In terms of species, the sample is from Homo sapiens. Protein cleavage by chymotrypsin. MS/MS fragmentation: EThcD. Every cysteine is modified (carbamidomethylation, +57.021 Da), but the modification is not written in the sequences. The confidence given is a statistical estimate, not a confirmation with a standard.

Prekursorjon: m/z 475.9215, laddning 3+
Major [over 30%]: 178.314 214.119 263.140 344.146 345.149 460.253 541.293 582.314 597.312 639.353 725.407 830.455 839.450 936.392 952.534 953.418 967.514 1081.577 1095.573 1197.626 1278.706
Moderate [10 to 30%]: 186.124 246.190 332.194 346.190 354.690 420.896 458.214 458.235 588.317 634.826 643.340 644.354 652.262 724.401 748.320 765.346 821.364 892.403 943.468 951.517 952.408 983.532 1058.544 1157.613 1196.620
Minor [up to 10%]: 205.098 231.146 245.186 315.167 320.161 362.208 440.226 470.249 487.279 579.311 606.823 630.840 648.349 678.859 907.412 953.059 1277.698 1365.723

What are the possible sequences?
* NVTQHKNIEVPF (prob. 99%)

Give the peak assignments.
c_5 at 597.312, z_7 at 830.455, c_11(2+) at 639.353, c_8 at 952.534, z_8 at 967.514, z_9 at 1095.573, c_9 at 1081.577, c_6 at 725.407, b_10(2+) at 582.314, c_9(2+) at 541.293, c_4 at 460.253, y_2 at 263.140, c_7 at 839.450, b_2 at 214.119, z_10+1 at 1197.626, z_10 at 1196.620, a_2 at 186.124, c_3 at 332.194, z_5 at 588.317, y_8 at 983.532, b_6(2+) at 354.690, z_3 at 346.190, c_6-1 at 724.401, z_11(2+) at 648.349, y_10(2+) at 606.823, b_11(2+) at 630.840, c_11 at 1277.698, y_3 at 362.208, parent-17(3+) at 470.249, c_2 at 231.146, b_3 at 315.167